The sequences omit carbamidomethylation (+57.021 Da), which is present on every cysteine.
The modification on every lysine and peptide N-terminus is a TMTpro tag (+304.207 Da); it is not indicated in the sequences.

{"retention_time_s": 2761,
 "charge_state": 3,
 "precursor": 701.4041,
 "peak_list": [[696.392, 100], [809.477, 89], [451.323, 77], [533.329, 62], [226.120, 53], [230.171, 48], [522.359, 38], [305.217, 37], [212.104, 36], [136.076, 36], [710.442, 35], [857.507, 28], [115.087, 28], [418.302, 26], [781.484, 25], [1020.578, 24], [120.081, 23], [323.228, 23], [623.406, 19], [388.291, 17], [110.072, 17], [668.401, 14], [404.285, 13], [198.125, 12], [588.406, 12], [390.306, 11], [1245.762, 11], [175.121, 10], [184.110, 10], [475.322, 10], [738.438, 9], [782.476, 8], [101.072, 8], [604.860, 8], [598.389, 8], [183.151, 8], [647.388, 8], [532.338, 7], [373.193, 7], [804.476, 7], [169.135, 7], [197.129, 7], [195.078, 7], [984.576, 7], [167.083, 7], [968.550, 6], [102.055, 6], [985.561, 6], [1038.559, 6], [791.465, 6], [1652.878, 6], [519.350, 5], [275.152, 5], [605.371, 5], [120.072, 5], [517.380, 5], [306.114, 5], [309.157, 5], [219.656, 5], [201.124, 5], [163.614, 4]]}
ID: LDYLPNPQFSTAK - very high
Modifications: only the fixed ones
Chemical formula: C85[13C]14H154N18[15N]4O27
Theoretical neutral mass: 2101.1705 Da
Precursor error: +9.5 ppm
Intensity explained: 69%
Measured neutral mass: 2101.190 Da
Order not shown by the fragments: P5-N6
Identified fragments:
m/z 101.072: immonium Q
m/z 120.081: immonium F
m/z 136.076: immonium Y
m/z 184.110: int PN-CO
m/z 198.125: int PQ-CO
m/z 212.104: int PN
m/z 226.120: int PQ
m/z 305.217: tag ion
m/z 309.157: int PNP
m/z 390.306: a1
m/z 418.302: b1
m/z 451.323: y1
m/z 522.359: y2
m/z 533.329: b2
m/z 623.406: y3
m/z 668.401: a3
m/z 696.392: b3
m/z 710.442: y4
m/z 781.484: a4
m/z 791.465: b4-H2O
m/z 809.477: b4
m/z 857.507: y5
m/z 968.550: y6-NH3
m/z 985.561: y6
m/z 1020.578: b6

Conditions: Sample organism: Mus musculus. Sample details: material: medial prefrontal cortex. The enzyme used for digestion was trypsin. The instrument in this experiment was Orbitrap Fusion Lumos.